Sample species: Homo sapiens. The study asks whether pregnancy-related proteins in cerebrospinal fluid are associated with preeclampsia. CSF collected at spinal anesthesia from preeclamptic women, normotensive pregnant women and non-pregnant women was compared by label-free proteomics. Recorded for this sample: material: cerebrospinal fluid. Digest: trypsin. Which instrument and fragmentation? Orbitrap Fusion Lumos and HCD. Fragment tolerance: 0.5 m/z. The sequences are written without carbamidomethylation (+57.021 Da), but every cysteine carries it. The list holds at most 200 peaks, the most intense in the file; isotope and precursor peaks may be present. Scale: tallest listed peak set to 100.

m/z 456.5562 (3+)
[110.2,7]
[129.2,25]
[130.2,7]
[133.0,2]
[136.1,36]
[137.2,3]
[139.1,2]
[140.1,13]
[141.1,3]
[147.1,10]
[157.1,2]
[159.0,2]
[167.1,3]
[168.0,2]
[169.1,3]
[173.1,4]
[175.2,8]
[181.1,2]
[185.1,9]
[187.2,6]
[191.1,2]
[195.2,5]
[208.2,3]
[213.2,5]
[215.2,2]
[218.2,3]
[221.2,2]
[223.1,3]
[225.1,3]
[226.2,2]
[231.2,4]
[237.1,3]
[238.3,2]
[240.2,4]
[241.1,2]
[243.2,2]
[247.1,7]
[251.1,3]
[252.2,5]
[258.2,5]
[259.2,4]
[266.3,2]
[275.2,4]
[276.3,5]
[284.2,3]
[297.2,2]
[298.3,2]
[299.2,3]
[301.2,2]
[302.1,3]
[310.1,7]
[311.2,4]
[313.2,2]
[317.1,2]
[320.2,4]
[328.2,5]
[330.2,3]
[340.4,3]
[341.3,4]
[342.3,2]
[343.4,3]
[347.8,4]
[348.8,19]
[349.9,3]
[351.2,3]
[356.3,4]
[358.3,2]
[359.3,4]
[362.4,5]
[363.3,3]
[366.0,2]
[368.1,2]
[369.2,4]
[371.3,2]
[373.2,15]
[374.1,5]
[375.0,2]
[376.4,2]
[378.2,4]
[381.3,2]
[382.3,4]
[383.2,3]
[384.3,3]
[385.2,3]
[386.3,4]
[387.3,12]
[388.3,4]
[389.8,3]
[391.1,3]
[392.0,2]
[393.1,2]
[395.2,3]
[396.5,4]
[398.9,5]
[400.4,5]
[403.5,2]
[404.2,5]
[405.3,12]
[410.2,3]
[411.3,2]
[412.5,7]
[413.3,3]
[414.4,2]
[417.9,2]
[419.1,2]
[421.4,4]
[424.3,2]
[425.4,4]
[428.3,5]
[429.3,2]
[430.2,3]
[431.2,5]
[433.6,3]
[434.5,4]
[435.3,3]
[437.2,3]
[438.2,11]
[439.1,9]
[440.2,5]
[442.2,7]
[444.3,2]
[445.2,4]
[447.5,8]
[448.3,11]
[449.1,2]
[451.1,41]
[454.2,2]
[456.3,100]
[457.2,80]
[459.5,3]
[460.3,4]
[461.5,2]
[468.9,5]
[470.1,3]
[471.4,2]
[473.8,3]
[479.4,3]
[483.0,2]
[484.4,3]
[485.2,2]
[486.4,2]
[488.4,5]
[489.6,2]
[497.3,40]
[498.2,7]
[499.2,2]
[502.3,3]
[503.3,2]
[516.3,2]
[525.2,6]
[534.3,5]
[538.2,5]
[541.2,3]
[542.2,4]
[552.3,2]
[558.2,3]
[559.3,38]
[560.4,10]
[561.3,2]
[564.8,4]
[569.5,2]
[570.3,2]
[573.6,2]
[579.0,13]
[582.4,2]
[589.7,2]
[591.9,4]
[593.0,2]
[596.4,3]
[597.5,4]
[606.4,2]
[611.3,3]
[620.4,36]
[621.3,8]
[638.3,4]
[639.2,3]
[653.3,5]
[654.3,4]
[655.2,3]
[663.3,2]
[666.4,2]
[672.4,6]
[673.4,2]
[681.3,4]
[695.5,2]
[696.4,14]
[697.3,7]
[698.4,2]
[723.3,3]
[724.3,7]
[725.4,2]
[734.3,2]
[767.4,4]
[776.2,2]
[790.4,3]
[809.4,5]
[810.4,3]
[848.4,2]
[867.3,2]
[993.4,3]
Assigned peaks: y_5+ (559.3) | y_11++ (620.4) | y_6++ (348.8) | y_3+ (373.2) | y_6+ (696.4) | b_7++ or y_7++ (405.3) | y_5+ M+1 (560.4) | y_1+ (175.2) | Imm-H (110.2) | y_6+ M+1 (697.3) | b_6+ (672.4) | y_2-H2O+ (258.2) | y_3+ M+1 (374.1) | y_2+ (276.3) | y_9++ (534.3) | b_11++ (597.5) | y_10++ (591.9) | y_4+ (502.3) | b_4+ (430.2) | b_6+ M+1 (673.4) | b_3+ (301.2)
Matches:
#1 KGDQ[Deamidated]ELHGEPTR: 0.95
PTMs: deamidation on Q4; Error: -0.7 ppm; Intensity explained: 18%; Bond coverage: 10 of 11; Protein: Cell adhesion molecule 3 (CADM3, Q8N126); Location: 167-178; Order not fixed by the main ion series: E5-L6